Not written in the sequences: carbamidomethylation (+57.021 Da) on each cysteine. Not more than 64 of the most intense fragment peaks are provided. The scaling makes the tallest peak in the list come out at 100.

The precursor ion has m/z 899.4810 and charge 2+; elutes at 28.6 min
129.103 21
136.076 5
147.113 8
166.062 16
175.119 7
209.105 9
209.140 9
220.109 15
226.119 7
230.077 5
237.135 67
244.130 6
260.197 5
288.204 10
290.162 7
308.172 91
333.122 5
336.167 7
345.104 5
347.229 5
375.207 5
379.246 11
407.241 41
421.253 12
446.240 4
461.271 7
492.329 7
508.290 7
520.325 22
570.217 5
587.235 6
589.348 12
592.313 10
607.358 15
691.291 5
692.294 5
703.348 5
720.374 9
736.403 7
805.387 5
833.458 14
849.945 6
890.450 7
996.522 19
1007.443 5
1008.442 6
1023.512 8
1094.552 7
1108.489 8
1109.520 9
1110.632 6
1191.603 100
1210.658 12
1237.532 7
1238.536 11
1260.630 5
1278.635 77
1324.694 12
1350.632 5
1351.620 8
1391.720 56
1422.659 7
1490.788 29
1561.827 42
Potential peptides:
  VHAVLSPAGTEATFELR (secure)
Modified residues: none
Calculated monoisotopic mass: 1796.9421 Da
Bonds covered: 11 of 16
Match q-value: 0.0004
Observed mass: 1796.947 Da
Residues whose order the peaks leave open: G9-E11, A12-E15
Peak annotations: y1 = 175.119; internal HA = 209.105; a2 = 209.140; internal PAG = 226.119; b2 = 237.135; y2 = 288.204; b3-18 = 290.162; b3 = 308.172; a4 = 379.246; b4 = 407.241; a5 = 492.329; b5 = 520.325; b6-18 = 589.348; b6 = 607.358; y6 = 736.403; y16(2+) = 849.945; y9 = 1023.512; y10 = 1094.552; y11 = 1191.603; y12-18 = 1260.630; y12 = 1278.635; y13 = 1391.720; y14 = 1490.788; y15 = 1561.827

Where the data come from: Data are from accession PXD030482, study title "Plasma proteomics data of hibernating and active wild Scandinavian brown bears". The sample comes from Ursus arctos arctos. Sample conditions: material: blood plasma (EDTA); extract: 50K MWCO filter permeate. The peptides come from proteins digested with trypsin. Instrument = Q Exactive HF; fragmentation = HCD.